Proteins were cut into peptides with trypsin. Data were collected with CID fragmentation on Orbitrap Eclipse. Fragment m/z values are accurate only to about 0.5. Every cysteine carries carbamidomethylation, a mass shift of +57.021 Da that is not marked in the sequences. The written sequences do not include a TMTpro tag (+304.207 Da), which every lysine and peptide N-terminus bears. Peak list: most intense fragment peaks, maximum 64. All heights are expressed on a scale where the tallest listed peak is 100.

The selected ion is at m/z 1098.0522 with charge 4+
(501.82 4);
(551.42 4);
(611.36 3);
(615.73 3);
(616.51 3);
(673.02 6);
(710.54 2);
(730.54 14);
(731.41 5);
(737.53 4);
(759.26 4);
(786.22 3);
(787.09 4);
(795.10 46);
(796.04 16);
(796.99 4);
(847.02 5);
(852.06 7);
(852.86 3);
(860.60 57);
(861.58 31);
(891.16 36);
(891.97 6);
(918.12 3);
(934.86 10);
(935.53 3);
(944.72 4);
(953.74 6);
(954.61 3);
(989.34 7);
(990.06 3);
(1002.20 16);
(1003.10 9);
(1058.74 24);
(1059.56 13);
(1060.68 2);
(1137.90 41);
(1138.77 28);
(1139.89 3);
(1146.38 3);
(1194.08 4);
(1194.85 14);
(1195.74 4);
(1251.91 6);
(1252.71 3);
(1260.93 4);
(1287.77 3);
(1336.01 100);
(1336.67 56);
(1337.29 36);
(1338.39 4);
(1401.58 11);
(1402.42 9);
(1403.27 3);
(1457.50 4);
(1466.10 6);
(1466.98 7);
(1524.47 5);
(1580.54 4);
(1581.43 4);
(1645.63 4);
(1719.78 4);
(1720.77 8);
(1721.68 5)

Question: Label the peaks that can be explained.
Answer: y2 = 611.36 | y3 = 710.54 | y7^2+ = 737.53 | y8^2+ = 787.09 | y10^2+ = 918.12 | y11^2+ = 953.74 | y15^2+ = 1137.90 | y16^2+ = 1194.08 | y17^2+ = 1251.91 | y19^3+ = 891.16 | y20^2+ = 1401.58 | y20^3+ = 934.86 | y23^2+ = 1580.54 | b6^2+ = 501.82 | b7^2+ = 551.42 | b10^2+ = 730.54 | b11^2+ = 795.10 | b12 = 1719.78 | b15^2+ = 1002.20 | b16^2+ = 1058.74 | b12^2+ or y9^2+ = 860.60 | y19^2+ or b22^2+ = 1336.01

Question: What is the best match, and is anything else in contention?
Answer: SHCIAEVENDEMPADLPSLAADFVESKDVCK
Confidence: 99%